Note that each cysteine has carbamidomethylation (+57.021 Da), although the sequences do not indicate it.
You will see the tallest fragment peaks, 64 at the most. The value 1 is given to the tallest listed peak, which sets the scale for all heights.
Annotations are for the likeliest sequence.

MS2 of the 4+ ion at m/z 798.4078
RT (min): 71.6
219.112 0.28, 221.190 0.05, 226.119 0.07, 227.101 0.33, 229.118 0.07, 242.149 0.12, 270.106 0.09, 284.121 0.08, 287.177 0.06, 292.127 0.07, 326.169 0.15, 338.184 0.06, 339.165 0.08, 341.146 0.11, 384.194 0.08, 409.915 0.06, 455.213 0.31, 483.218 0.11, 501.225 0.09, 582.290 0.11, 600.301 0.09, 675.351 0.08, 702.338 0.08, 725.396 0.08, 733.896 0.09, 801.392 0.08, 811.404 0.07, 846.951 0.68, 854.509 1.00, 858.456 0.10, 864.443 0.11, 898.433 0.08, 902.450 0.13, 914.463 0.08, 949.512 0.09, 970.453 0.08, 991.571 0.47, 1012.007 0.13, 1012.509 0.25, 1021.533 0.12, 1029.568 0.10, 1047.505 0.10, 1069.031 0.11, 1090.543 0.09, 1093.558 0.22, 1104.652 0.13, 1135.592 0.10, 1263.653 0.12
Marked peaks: y7 at 854.509 | y8 +H at 991.571 | y9 +L at 1104.652 | y12^2+ +NTF at 733.896 | y14^2+ +PE at 846.951 | y17^2+ +SDQ at 1012.007 | b6 at 501.225 | b7 +V at 600.301 | y12-17^2+ at 725.396 | b3-18 at 270.106 | b4-18 at 341.146 | b6-18 at 483.218 | b7-18 at 582.290 | int. QP at 226.119 | int. PE at 227.101 | int. EV at 229.118 | int. IQ at 242.149 | int. VPE at 326.169 | int. PEVE at 455.213 | int. PENTFL at 702.338 | y17^2+ iso1 at 1012.509
Top hit: GTEAAAVPEVELSDQPENTFLHPIIQIDR with an M+1 precursor (prob. 90%)
Chemical formula: C140H221N37O48 | Calculated mass: 3188.5990 Da | Intensity explained: 63% | Protein match: Thyroxine-binding globulin (SERPINA7, P05543) | Taxon: Homo sapiens | Residues whose order the peaks leave open: G1-A6, P8-L12, S13-Q15, P16-E17, N18-F20, P23-R29

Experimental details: The sample was taken from Homo sapiens. Digestion: trypsin. Spectra were acquired by HCD fragmentation.